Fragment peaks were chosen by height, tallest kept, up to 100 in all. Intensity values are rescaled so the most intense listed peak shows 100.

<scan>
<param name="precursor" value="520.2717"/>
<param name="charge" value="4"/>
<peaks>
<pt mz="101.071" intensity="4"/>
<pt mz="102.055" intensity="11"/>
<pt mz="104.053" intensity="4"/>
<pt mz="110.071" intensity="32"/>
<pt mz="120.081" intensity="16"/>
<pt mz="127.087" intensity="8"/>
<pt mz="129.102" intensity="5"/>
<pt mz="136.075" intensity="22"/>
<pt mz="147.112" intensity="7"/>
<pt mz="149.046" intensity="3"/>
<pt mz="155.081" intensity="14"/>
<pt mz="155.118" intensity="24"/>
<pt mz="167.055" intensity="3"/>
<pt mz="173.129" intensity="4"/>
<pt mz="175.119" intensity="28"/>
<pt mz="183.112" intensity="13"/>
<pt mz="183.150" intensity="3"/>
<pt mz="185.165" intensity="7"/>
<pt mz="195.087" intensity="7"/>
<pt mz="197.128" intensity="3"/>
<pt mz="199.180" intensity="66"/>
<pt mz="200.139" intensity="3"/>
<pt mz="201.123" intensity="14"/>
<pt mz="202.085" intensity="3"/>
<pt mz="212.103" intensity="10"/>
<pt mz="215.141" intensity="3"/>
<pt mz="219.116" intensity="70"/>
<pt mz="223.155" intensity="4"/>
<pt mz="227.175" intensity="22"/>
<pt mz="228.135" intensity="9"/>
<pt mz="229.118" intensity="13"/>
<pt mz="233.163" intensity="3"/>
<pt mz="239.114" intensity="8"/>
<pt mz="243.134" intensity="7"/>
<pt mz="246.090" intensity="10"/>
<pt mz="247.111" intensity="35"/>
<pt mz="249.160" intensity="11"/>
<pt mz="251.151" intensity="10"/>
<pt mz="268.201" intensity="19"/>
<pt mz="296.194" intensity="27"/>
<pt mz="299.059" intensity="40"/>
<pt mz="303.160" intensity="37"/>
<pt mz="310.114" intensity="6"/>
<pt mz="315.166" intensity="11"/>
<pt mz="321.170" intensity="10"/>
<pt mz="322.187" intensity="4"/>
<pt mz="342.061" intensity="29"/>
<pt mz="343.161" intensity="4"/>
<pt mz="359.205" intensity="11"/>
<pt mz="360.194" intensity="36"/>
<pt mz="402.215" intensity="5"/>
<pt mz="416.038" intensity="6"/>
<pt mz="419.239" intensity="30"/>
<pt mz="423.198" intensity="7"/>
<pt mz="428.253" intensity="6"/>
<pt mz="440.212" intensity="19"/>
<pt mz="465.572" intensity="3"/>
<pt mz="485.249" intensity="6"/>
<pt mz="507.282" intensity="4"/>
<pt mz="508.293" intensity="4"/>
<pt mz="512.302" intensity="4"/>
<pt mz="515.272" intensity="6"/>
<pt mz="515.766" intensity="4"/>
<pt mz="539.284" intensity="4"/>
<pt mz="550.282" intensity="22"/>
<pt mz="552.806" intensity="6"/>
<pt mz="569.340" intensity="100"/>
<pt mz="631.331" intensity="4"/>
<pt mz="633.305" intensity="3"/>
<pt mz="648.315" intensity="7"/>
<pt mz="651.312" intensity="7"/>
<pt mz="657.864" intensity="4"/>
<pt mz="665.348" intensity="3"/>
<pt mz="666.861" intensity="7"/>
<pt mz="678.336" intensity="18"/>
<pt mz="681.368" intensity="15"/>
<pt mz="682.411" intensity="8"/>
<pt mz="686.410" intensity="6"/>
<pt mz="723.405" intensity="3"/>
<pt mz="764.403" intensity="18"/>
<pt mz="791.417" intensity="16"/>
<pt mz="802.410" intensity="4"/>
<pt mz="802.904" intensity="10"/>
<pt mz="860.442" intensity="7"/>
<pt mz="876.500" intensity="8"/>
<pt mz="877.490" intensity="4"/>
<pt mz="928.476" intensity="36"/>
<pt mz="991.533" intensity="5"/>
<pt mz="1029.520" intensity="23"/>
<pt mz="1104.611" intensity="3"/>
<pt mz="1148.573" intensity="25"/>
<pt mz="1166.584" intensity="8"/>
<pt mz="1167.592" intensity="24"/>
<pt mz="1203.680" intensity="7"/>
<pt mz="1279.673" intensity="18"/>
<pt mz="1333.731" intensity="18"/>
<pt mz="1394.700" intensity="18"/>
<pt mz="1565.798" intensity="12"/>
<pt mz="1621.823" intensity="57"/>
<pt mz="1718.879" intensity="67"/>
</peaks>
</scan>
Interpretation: M(+15.99)VIPGGIDIHTHLQMPFR
Probability: 0.99
Modified residues: oxidation on M1 | Chemical formula: C93H148N26O24S2 | Theoretical neutral mass: 2077.0601 Da | Precursor error: -1.2 ppm | Share of listed intensity explained: 52% | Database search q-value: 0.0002 | Protein match: Dihydropyrimidinase-related protein 3 (dpysl3, Q52PJ5) | Species: Danio rerio | Observed mass: 2077.058 Da
Interpreted peaks: 101.071 is Q immonium, 104.053 is M immonium, 110.071 is H immonium, 120.081 is F immonium, 127.087 is int(PG-CO), 155.081 is int(PG), 175.119 is y1, 183.112 is b2-CH4SO, 201.123 is int(ID-CO), 212.103 is int(PGG), 219.116 is a2, 223.155 is int(IH-CO), 228.135 is int(GGI), 229.118 is int(ID), 239.114 is int(HT), 247.111 is b2, 251.151 is int(IH), 296.194 is b3-CH4SO, 322.187 is y2, 343.161 is int(GGID), 360.194 is b3, 402.215 is y3-NH3, 419.239 is y3, 440.212 is int(PGGID), 465.572 is y11^3+, 515.272 is y8^2+, 515.766 is prec-H2O^4+, 550.282 is y4, 631.331 is y10-H2O^2+, 678.336 is y5, 791.417 is y6, 802.410 is y14-H2O^2+, 802.904 is y14-NH3^2+, 928.476 is y7, 1029.520 is y8, 1148.573 is y9-H2O, 1166.584 is y9, 1279.673 is y10, 1394.700 is y11, 1621.823 is y14, 1718.879 is y15

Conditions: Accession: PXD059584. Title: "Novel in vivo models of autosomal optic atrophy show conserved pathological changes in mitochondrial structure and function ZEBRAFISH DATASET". The sample was obtained from Danio rerio. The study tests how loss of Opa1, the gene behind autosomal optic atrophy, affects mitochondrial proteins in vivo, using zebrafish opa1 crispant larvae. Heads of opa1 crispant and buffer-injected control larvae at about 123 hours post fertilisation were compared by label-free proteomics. Recorded for this sample: material: larval heads. Digested with trypsin. Which instrument? Q Exactive. Multiply charged fragments may be listed at their singly charged m/z, since the data were charge-deconvoluted.